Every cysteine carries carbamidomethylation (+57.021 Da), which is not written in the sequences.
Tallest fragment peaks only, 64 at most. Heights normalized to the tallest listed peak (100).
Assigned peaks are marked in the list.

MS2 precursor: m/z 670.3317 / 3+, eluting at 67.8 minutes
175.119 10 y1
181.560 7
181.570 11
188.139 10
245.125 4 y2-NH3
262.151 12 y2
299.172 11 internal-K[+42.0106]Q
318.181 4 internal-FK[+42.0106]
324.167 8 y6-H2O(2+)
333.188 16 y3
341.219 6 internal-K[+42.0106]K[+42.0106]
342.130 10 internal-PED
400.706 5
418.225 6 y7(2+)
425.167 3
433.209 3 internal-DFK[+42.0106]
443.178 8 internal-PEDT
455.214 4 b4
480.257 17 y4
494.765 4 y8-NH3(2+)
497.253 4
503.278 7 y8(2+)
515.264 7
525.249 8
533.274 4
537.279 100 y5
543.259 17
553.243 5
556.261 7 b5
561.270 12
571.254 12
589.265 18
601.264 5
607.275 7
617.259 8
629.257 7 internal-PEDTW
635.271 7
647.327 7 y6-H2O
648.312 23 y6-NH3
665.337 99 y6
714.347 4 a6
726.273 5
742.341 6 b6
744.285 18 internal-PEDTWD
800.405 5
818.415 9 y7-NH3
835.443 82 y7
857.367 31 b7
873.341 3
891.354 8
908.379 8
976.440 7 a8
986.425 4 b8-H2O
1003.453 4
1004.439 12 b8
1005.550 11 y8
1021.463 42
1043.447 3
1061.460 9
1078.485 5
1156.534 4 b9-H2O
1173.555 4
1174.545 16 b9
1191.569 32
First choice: IPEDTWDFK[+42.0106]K[+42.0106]QGFASR
Certainty: high, 90%
Elemental formula: C92H133N23O28 | Calculated mass: 2007.9690 Da | Error: +2.1 ppm | Intensity explained: 68% | Backbone bonds with an ion: 12 of 15 | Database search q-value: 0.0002 | Protein's organism: Saccharomyces cerevisiae

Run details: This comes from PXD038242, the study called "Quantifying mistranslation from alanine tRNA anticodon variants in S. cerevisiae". In terms of species, the sample is from Saccharomyces cerevisiae. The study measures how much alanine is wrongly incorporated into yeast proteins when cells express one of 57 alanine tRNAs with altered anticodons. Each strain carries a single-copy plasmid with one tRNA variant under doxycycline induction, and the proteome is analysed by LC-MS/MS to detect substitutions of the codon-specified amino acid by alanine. Conditions of this sample: material: cells; medium: medium lacking leucine and uracil. Proteolysis: trypsin. Fragment spectra were generated by HCD and measured on Orbitrap Eclipse.